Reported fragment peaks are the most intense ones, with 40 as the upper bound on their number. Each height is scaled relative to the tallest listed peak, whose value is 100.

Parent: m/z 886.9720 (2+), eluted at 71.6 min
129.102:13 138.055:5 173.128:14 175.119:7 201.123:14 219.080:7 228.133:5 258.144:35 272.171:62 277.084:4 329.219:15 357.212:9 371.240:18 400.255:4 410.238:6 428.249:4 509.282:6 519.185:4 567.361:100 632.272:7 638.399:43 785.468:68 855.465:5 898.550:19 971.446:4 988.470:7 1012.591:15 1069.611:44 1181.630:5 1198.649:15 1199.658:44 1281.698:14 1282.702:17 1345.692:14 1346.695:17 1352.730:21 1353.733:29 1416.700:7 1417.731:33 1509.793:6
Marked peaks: 175.119 is y1; 272.171 is y2; 371.240 is y3; 567.361 is y5; 638.399 is y6; 785.468 is y7; 898.550 is y8; 1012.591 is y9; 1069.611 is y10; 1198.649 is y11; 1345.692 is y12; 201.123 is b2; 258.144 is b3; 357.212 is b4; 428.249 is b5; 988.470 is b10; 1181.630 is y11-17; 1281.698 is y12-64; 1352.730 is y13-64; 410.238 is b5-18; 971.446 is b10-17; 173.128 is a2; 329.219 is a4; 400.255 is a5; 219.080 is internal-AM[Oxidation]; 228.133 is internal-NI; 277.084 is internal-M[Oxidation]E; 1282.702 is y12-64 isotope; 1346.695 is y12 isotope; 1353.733 is y13-64 isotope
Suggested sequence: SLGVAM[Oxidation]EGNIFAPVVPR, probability 99%
Mods: oxidation on M6
Elemental formula: C79H129N21O23S
Calculated monoisotopic mass: 1771.9291 Da
Precursor mass error: +0.2 ppm
Species: Sordaria macrospora
Observed mass: 1771.929 Da
Residues the ladder does not order: S1-L2, P13-V14

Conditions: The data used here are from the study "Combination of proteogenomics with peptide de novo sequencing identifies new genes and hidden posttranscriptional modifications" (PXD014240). Origin (species): Sordaria macrospora. Conditions of this sample: strain: R19027 (wild type); genotype: wild type; genome: PRJNA391581; material: mycelium; time: 7 days; medium: BMM liquid medium; method: trypsin digestion, pH 8. Cleavage enzyme: trypsin.